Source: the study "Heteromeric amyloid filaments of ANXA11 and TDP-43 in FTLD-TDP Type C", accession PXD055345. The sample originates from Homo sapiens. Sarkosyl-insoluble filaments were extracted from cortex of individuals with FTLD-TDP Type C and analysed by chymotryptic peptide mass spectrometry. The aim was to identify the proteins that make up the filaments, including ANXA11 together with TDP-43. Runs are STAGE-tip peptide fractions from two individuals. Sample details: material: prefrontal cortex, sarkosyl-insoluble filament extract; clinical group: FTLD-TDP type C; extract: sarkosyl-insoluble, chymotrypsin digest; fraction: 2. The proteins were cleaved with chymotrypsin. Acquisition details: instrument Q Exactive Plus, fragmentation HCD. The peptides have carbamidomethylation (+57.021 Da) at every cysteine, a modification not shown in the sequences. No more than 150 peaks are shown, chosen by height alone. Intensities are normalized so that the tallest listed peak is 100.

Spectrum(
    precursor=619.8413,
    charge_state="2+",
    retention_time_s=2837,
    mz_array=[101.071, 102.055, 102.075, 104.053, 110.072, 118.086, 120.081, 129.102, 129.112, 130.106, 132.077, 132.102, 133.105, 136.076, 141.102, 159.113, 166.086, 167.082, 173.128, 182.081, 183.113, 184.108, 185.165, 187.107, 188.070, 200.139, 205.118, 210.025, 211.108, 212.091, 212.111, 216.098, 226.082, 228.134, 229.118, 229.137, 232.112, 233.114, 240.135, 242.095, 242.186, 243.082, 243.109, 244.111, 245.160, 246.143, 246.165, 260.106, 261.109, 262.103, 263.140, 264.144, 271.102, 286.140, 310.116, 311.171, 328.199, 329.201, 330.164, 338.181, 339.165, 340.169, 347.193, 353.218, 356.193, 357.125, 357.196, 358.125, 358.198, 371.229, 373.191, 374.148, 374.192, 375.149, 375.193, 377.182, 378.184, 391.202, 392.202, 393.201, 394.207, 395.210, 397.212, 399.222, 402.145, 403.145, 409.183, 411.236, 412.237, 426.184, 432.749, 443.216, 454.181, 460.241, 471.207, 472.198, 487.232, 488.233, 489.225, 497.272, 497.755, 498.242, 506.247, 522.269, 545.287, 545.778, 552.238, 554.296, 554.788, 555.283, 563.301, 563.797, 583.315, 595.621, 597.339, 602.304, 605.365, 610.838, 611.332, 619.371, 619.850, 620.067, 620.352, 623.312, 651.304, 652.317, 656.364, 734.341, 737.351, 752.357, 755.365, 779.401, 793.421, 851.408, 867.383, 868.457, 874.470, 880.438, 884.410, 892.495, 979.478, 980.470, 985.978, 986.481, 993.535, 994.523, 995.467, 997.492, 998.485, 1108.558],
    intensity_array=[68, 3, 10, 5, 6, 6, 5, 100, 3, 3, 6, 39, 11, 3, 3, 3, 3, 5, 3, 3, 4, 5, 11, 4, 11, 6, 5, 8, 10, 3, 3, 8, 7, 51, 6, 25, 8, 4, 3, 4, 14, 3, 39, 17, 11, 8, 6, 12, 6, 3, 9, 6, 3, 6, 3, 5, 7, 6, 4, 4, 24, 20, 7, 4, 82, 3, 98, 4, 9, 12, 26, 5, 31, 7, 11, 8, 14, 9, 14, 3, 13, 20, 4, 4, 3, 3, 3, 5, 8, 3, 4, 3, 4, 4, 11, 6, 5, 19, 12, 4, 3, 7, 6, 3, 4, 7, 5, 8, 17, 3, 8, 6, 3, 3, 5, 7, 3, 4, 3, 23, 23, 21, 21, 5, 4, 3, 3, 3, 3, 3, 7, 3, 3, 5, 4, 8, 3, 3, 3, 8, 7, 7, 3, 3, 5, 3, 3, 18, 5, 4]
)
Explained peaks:
132.102  y1
246.143  y2
347.193  y3
583.315  y5
755.365  y7
378.184  y7^2+
868.457  y8
997.492  y9
563.301  y10^2+
242.186  b2
371.229  b3
656.364  b6
793.421  b7
397.212  b7^2+
892.495  b8
993.535  b9
497.272  b9^2+
554.296  b10^2+
228.134  y2-18
229.118  y2-17
330.164  y3-17
737.351  y7-18
979.478  y9-18
980.470  y9-17
1108.558  y10-17
554.788  y10-17^2+
353.218  b3-18
874.470  b8-18
545.287  b10-18^2+
545.778  b10-17^2+
610.838  parent-18^2+
611.332  parent-17^2+
286.140  LGD internal
310.116  GDH internal
338.181  HVT internal
409.183  GDHV internal
102.055  immonium E
110.072  immonium H
133.105  y1 isotope
Matches: {"IKELGDHVTNL": "99%"}
PTMs: none | Bond coverage: 9 of 10 | From protein: Ferritin heavy chain (FTH1, P02794) | Position in protein: 146-156 | Taxon: Homo sapiens | Observed mass: 1237.668 Da | Residues the ladder does not order: G5-D6